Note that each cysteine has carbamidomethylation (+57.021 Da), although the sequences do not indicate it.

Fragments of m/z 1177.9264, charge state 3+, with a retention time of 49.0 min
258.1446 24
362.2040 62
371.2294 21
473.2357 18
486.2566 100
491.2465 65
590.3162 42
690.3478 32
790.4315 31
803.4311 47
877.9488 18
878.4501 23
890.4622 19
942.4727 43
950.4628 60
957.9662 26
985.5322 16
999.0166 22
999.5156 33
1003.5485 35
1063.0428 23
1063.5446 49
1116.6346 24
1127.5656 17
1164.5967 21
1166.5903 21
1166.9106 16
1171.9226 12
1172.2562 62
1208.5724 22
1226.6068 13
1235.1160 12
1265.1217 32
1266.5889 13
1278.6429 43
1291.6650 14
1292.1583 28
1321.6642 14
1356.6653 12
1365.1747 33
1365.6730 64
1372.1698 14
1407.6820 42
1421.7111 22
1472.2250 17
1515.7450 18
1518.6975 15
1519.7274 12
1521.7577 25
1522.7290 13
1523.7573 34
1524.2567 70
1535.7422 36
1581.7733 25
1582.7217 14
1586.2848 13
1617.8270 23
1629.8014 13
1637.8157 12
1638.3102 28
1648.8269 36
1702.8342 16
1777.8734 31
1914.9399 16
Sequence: KELDGFLSILCNNLHELQENTICSLVESQK [0.99]
PTMs: only the fixed ones | Monoisotopic mass: 3530.7385 Da | Bond coverage: 21 of 29 | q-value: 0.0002 | Organism: Homo sapiens | Measured neutral mass: 3530.757 Da
Interpreted peaks:
mz,ion
258.1446,b2
362.2040,y3
371.2294,b3
473.2357,y4-H2O
486.2566,b4
491.2465,y4
590.3162,y5
690.3478,b6
790.4315,y7
803.4311,b7
877.9488,b15^2
878.4501,b15^2 iso1
890.4622,b8
942.4727,b16^2
950.4628,y8
957.9662,y16^2
985.5322,b9-H2O
999.0166,b17^2
999.5156,b17^2 iso1
1003.5485,b9
1063.0428,b18^2
1063.5446,y9
1116.6346,b10
1127.5656,b19^2
1164.5967,y10
1171.9226,prec-H2O^3
1172.2562,prec-NH3^3
1208.5724,y20^2
1226.6068,b21-NH3^2
1235.1160,b21^2
1265.1217,y21^2
1278.6429,y11
1291.6650,b22^2
1292.1583,b22^2 iso1
1321.6642,y22^2
1356.6653,y23-NH3^2
1365.1747,y23^2
1365.6730,y23^2 iso1
1407.6820,y12
1421.7111,y24^2
1523.7573,y26^2
1524.2567,y26^2 iso1
1535.7422,y13
1617.8270,b14
1637.8157,y28^2
1638.3102,y28^2 iso1
1648.8269,y14
1777.8734,y15
1914.9399,y16

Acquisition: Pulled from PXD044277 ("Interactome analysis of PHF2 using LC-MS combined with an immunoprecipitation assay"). The specimen is from Homo sapiens. Recorded for this sample: strain: HepG2; material: cells; genotype: overexpression of Flag/SBP-tagged PHF2; extract: anti-Flag affinity pull-down; treatment: bait: Flag/SBP-PHF2. Cleavage enzyme: trypsin. Precursors were fragmented using HCD; instrument: Q Exactive.